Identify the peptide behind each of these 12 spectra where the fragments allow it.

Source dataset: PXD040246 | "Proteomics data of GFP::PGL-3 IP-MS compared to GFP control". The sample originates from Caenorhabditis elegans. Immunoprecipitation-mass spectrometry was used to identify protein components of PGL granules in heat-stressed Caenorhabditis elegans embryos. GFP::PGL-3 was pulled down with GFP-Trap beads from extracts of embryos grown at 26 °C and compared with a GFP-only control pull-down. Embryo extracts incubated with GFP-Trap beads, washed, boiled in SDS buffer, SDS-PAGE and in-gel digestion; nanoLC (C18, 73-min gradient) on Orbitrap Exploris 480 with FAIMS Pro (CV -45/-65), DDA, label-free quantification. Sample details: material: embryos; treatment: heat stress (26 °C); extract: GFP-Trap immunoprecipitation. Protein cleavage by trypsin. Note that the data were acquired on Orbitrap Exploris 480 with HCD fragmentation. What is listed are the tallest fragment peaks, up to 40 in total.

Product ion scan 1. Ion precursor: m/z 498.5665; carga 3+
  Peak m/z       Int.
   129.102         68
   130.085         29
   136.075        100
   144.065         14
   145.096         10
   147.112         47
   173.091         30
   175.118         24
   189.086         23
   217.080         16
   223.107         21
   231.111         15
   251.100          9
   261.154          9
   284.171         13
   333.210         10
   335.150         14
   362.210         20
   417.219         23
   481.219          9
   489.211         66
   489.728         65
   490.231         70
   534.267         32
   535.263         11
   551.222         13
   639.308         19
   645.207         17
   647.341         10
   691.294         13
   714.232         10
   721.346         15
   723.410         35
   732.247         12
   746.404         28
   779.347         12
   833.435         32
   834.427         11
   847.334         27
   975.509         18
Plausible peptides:
  DTTRDEEISYHK 90%
Mods: none
Neutral mass: 1492.678 Da
Order not shown by the fragments: D1-T2, T3-E7, S9-Y10
Peak identities: 136.08 is imm. Y; 129.10 is y1-H2O; 147.11 is y1; 534.27 is y4; 130.09 is y1-NH3; 847.33 is b7; 189.09 is a2; 639.31 is y10^2; 217.08 is b2; 284.17 is y2; 647.34 is y5

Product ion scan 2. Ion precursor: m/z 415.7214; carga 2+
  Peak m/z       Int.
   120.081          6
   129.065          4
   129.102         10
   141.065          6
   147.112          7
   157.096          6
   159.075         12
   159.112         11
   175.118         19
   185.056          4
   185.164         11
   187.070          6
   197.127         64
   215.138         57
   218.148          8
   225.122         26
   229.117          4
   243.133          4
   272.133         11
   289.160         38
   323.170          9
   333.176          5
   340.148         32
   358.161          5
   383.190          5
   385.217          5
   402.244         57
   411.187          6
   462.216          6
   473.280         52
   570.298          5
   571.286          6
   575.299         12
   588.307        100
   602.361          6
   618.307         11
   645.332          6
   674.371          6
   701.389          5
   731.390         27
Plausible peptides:
  ELDALNR 95%
Mods: none
Neutral mass: 829.428 Da
Order not shown by the fragments: none
Peak identities: 588.31 is y5; 215.14 is a2; 402.24 is y3; 473.28 is y4; 289.16 is y2; 340.15 is b3-H2O; 225.12 is b2-H2O; 175.12 is y1; 159.08 is int DA-CO; 272.13 is y2-NH3; 187.07 is int DA; 571.29 is y5-NH3; 411.19 is b4-H2O; 570.30 is y5-H2O; 385.22 is y3-NH3; 701.39 is y6; 358.16 is b3; 243.13 is b2; 229.12 is int LD

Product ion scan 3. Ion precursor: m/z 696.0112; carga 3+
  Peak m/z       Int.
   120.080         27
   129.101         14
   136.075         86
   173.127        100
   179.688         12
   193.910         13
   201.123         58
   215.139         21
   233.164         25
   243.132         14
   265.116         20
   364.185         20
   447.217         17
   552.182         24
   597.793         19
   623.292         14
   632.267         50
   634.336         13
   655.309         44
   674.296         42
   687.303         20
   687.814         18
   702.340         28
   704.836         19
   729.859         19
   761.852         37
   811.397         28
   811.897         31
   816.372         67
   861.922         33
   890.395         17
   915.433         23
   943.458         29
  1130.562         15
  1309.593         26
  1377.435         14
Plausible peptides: unidentified
Neutral mass: 2085.012 Da

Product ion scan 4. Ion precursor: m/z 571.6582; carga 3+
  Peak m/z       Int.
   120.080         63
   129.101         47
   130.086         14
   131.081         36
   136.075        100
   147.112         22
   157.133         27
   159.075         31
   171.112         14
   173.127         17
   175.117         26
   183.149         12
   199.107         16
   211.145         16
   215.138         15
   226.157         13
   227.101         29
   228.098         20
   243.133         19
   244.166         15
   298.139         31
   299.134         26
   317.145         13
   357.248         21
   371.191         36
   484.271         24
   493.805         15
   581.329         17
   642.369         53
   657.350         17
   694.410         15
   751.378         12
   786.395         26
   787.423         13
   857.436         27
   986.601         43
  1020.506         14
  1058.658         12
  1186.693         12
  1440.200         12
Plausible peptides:
  SASALPEAPAFLSVKPK 90%
Mods: none
Neutral mass: 1711.953 Da
Order not shown by the fragments: S1-A2, S3-A4, E7-A8, P9-K15
Peak identities: 120.08 is imm. F; 642.37 is y12^2; 129.10 is y1-H2O; 986.60 is y9; 131.08 is a2; 298.14 is int PEA; 159.08 is b2; 299.13 is b4-H2O; 147.11 is y1; 228.10 is b3-H2O; 244.17 is y2; 493.81 is y9^2; 130.09 is y1-NH3; 317.15 is b4; 1186.69 is y11

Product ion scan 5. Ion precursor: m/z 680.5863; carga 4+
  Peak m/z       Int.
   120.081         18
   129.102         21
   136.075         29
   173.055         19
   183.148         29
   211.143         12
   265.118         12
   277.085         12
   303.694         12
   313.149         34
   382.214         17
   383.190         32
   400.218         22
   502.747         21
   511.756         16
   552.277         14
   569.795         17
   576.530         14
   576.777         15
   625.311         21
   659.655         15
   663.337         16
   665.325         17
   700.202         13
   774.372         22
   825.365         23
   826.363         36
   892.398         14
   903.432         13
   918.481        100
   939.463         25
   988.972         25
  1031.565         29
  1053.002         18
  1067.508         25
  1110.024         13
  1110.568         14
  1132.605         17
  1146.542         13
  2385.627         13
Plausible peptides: no peptide assigned
Neutral mass: 2718.316 Da

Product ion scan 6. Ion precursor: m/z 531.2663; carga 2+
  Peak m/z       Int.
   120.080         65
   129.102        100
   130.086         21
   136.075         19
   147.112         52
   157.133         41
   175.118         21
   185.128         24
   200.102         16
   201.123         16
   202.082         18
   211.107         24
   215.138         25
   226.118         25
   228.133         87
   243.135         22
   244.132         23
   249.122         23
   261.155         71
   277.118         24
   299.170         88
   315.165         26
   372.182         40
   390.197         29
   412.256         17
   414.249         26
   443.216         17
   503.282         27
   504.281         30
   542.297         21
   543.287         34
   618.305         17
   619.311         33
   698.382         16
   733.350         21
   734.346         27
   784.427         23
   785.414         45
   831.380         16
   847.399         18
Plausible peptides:
  FEELEAPAR 70%
Neutral mass: 1060.518 Da
Peak identities: 120.08 is imm. F; 785.41 is y7; 543.29 is y5; 414.25 is y4; 277.12 is b2; 249.12 is a2; 175.12 is y1

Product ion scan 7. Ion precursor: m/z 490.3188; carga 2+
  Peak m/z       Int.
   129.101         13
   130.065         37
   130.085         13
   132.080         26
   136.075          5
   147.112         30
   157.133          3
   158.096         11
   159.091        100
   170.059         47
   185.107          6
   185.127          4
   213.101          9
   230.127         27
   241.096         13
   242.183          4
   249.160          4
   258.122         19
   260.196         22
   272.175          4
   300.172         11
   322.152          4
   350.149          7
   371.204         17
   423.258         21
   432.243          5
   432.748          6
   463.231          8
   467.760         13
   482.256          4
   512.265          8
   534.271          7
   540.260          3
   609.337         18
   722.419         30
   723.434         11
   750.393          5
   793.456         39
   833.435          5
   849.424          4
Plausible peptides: unknown
Neutral mass: 978.623 Da

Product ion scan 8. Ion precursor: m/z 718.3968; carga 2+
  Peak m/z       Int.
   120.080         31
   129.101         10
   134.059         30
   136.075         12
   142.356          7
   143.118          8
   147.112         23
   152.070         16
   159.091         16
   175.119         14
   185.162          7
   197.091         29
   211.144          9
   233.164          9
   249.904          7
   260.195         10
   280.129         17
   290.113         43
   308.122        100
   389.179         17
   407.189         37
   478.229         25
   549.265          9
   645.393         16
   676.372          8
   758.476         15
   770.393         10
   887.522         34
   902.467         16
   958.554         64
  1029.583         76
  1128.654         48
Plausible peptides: no confident match
Neutral mass: 1434.779 Da

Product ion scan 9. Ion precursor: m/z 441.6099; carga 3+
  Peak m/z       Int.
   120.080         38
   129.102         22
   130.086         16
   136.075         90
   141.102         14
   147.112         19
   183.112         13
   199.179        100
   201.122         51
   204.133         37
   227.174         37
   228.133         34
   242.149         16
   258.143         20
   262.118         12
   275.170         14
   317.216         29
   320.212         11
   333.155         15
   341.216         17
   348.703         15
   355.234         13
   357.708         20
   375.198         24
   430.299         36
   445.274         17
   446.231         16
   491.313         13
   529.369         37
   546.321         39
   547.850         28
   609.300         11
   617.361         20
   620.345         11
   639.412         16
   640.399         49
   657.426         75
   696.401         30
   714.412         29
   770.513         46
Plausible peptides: none found
Neutral mass: 1321.808 Da

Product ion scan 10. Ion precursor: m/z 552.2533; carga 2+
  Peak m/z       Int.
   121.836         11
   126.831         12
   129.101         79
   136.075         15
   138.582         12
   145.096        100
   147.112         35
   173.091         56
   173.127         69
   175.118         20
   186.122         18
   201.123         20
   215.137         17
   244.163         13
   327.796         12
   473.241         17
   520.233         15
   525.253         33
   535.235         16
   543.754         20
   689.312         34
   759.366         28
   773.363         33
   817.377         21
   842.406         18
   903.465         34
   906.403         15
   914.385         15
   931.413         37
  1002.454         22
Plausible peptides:
  TANQSEYYK 98%
Mods: none
Neutral mass: 1102.492 Da
Order not shown by the fragments: S5-E6
Peak identities: 145.10 is a2; 129.10 is y1-H2O; 173.09 is b2; 931.41 is y7; 147.11 is y1; 689.31 is y5; 1002.45 is y8; 817.38 is y6; 473.24 is y3; 136.08 is imm. Y; 914.39 is y7-NH3

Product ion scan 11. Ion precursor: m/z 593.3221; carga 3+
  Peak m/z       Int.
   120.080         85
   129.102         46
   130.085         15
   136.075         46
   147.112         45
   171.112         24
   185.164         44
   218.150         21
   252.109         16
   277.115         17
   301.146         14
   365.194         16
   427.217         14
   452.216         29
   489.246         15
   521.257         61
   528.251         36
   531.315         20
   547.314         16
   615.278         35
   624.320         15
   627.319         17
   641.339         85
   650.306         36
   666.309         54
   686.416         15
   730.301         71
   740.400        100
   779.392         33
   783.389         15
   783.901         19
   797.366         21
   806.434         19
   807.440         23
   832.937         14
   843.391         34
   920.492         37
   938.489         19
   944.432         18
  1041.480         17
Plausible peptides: not identified
Neutral mass: 1776.944 Da

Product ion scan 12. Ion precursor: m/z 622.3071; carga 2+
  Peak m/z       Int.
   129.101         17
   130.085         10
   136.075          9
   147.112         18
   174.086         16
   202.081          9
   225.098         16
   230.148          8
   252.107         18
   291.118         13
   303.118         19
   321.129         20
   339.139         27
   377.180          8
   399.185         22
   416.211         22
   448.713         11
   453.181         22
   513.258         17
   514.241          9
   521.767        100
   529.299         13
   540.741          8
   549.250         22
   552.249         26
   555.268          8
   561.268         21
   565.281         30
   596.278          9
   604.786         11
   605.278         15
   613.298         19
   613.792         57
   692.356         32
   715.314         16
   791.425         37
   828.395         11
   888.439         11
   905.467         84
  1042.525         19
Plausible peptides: unassigned
Neutral mass: 1242.600 Da